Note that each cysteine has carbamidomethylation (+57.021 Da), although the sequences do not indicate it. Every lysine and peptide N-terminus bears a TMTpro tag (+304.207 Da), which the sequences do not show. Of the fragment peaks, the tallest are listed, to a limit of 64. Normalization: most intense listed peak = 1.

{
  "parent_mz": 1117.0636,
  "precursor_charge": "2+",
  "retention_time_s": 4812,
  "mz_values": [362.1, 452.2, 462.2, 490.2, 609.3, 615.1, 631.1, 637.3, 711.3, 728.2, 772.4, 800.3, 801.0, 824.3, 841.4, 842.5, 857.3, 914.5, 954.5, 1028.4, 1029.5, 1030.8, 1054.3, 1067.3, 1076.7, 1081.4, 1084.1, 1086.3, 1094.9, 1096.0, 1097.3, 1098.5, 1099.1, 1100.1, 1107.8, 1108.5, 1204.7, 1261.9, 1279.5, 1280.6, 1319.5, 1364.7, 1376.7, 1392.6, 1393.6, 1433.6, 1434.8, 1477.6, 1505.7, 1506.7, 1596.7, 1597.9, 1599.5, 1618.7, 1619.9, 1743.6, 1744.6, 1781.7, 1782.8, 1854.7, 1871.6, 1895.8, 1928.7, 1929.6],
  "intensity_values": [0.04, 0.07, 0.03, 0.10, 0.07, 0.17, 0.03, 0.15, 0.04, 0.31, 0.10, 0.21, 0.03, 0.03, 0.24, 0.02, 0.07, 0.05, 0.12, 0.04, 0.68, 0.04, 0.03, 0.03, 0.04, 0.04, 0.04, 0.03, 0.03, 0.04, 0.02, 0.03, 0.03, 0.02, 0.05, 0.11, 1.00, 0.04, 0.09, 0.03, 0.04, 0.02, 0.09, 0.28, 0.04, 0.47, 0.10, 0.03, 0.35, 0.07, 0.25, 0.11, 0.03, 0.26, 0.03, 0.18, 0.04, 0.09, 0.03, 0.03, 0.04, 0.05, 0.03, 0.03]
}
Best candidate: GQFYGGDSYIILYNYR [0.99]
Modified residues: only the fixed ones | Elemental formula: C99[13C]7H150N22[15N]2O29 | Error: -2.2 ppm | Backbone bonds with an ion: 13 of 15 | Neutral mass: 2232.113 Da | Specificity: one end was not made by the enzyme | Residues whose order the peaks leave open: S8-Y9, Y15-R16
Fragment assignments: 1204.7 y_9 | 1029.5 b_7 | 1433.6 y_12 | 1505.7 b_11 | 728.2 y_5 | 1392.6 b_10 | 1618.7 b_12 | 1596.7 y_13 | 841.4 y_6 | 800.3 b_4 | 1743.6 y_14 | 615.1 y_4 | 637.3 b_3 | 954.5 y_7 | 490.2 b_2 | 772.4 a_4 | 1279.5 b_9 | 1781.7 b_13 | 1376.7 y_11 | 609.3 a_3 | 452.2 y_3 | 1506.7 b_11 isotope | 857.3 b_5 | 1895.8 b_14 | 914.5 b_6 | 362.1 b_1 | 1393.6 b_10 isotope | 711.3 y_5-17 | 1319.5 y_10 | 1744.6 y_14 isotope | 1854.7 y_15-17 | 1619.9 b_12 isotope | 462.2 a_2 | 1477.6 a_11 | 1782.8 b_13 isotope | 1280.6 b_9 isotope | 1098.5 b_8-18 | 824.3 y_6-17 | 842.5 y_6 isotope | 1364.7 a_10

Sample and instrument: Organism: Homo sapiens. Digested with trypsin. Spectra were acquired by CID fragmentation; the instrument was Orbitrap Fusion Lumos. Fragment tolerance: 0.5 m/z.